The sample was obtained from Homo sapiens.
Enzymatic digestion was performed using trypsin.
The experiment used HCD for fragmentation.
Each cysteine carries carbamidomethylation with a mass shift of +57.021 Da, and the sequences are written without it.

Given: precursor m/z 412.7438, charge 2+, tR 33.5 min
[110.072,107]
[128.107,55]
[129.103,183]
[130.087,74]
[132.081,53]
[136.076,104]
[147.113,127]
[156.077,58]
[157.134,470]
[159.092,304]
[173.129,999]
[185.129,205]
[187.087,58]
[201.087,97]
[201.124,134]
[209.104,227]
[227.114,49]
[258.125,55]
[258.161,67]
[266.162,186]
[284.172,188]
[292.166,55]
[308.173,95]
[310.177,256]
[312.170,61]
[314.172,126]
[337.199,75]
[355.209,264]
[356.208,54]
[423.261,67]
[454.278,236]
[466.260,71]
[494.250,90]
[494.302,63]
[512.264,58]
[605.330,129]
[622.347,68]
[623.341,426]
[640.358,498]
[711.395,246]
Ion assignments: 147.113 [y1+ +K], 284.172 [y2+ +H], 355.209 [y3+ +A], 454.278 [y4+ +V], 640.358 [y5+ +W], 711.395 [y6+ +A], 185.129 [b2+ +LA], 129.103 [y1-H2O+], 130.087 [y1-NH3+], 266.162 [y2-H2O+], 337.199 [y3-H2O+], 312.170 [y5-NH3++], 157.134 [a2+], 209.104 [internal-AH], 258.125 [internal-AW], 308.173 [internal-VAH], 494.250 [internal-WVAH], 110.072 [immonium H], 159.092 [immonium W]
Candidate: LAWVAHK
How sure: very strong, 99%
Mods: none; Calculated mass: 823.4705 Da; Precursor mass error: +3.1 ppm; Bond coverage: 6 of 6; From protein: FAST kinase domain-containing protein 4 (TBRG4, Q969Z0); Position in protein: 31-37; Taxon: Homo sapiens; Precursor neutral mass: 823.473 Da; Stretches of unproven order: none